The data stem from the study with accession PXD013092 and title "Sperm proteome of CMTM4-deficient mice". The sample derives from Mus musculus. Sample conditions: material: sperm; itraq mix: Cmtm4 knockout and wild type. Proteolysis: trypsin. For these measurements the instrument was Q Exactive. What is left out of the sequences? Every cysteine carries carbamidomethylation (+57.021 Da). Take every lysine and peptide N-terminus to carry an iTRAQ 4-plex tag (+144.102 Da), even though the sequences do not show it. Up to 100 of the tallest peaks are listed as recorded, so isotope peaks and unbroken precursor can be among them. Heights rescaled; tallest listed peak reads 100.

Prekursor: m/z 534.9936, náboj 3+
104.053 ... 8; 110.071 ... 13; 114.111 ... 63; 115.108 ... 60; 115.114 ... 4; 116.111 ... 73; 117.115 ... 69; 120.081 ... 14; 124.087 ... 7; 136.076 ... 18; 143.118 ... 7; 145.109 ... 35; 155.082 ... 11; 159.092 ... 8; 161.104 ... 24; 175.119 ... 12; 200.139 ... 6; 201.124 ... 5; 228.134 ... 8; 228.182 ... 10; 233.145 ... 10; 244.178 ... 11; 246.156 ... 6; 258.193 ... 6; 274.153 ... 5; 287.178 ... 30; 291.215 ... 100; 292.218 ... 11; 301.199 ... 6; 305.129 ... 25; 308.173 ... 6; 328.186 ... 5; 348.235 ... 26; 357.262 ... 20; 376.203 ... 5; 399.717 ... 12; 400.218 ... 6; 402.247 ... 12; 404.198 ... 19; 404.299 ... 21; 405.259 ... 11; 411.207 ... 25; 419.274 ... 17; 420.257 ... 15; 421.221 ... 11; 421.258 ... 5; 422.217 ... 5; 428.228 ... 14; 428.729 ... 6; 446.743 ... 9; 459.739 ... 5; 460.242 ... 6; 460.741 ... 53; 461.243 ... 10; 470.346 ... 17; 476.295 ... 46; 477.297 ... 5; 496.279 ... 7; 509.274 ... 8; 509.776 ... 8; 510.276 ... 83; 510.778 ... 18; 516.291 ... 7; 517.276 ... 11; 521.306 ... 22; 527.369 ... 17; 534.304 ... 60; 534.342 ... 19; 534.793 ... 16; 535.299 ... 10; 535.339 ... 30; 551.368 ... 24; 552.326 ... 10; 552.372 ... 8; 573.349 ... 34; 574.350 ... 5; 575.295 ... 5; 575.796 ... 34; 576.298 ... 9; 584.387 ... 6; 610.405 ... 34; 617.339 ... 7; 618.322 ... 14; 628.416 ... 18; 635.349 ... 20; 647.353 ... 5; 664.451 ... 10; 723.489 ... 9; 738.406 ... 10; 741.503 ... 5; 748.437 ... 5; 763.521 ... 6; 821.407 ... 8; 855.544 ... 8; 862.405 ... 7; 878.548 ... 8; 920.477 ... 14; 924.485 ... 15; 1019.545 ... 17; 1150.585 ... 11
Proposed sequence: VILGTLNLNTEK [0.99]
Mods: only the fixed ones
Elemental formula: C66[13C]6H127N17[15N]2O21
Mass error: -0.4 ppm
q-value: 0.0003
Protein match: Transport and Golgi organization protein 1 homolog (Mia3, Q8BI84)
Position in protein: 742-753
Species: Mus musculus
Neutral mass: 1601.959 Da
Order taken from the database: none
Ion assignments: 291.215: y1 | 420.257: y2 | 521.306: y3 | 635.349: y4 | 748.437: y5 | 244.178: b1 | 357.262: b2 | 470.346: b3 | 527.369: b4 | 628.416: b5 | 741.503: b6 | 855.544: b7 | 402.247: y2-H2O | 617.339: y4-H2O | 618.322: y4-NH3 | 610.405: b5-H2O | 723.489: b6-H2O | 145.109: cleaved tag | 114.111: tag reporter | 115.108: tag reporter | 115.114: tag reporter | 116.111: tag reporter | 117.115: tag reporter | 292.218: y1 isotope | 421.258: y2 isotope